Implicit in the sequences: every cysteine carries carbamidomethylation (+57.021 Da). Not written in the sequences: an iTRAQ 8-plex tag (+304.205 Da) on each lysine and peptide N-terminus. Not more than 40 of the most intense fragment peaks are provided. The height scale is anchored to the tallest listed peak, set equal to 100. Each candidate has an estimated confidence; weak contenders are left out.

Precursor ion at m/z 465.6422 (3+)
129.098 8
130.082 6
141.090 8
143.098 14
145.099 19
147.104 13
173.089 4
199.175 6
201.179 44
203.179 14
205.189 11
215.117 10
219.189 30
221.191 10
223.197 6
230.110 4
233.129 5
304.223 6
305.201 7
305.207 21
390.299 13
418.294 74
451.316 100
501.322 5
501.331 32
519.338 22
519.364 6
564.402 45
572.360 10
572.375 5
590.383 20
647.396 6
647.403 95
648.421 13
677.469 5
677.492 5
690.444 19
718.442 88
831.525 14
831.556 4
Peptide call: ITAGALLK (confidence 99%)
Molecular formula: C50[13C]14H115N15[15N]2O16
Mass error: -5.0 ppm
Matched intensity: 64%
Cleavages seen: 7 of 7
Precursor neutral mass: 1393.905 Da
Stretches of unproven order: none
Peaks accounted for: y1 = 451.316; b4 = 647.403; b5 = 718.442; b1 = 418.294; y2 = 564.402; b2-H2O = 501.331; b2 = 519.338; b3 = 590.383; a5 = 690.444; b6 = 831.525; a1 = 390.299; b3-H2O = 572.375; y3 = 677.492

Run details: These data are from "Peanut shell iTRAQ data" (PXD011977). Sample species: Arachis hypogaea. Sample conditions: run type: fraction series; material: shell; extract: high-pH reversed-phase peptide fraction; itraq channels: mixed treatment conditions. The sample was digested using trypsin. Measured on TripleTOF 5600.